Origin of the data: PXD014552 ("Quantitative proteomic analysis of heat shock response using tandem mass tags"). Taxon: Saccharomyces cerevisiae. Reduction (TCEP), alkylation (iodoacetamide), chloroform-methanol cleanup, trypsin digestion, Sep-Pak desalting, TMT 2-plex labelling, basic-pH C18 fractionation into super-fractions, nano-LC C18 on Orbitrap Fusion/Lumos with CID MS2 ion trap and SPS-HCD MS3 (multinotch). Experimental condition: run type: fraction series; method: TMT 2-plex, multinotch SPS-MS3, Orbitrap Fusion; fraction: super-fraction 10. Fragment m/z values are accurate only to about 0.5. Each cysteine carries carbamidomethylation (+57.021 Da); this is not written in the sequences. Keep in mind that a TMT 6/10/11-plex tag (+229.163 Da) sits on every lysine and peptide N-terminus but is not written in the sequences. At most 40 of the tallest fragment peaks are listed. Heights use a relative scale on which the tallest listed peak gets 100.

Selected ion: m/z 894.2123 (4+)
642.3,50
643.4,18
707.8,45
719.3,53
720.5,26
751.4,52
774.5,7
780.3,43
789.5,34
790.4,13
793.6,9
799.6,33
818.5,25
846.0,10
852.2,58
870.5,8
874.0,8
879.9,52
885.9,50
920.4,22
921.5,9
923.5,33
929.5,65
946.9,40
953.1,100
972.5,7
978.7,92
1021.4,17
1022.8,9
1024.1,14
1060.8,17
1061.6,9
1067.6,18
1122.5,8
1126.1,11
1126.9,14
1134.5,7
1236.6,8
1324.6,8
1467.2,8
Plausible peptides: no reliable match
Observed mass: 3572.820 Da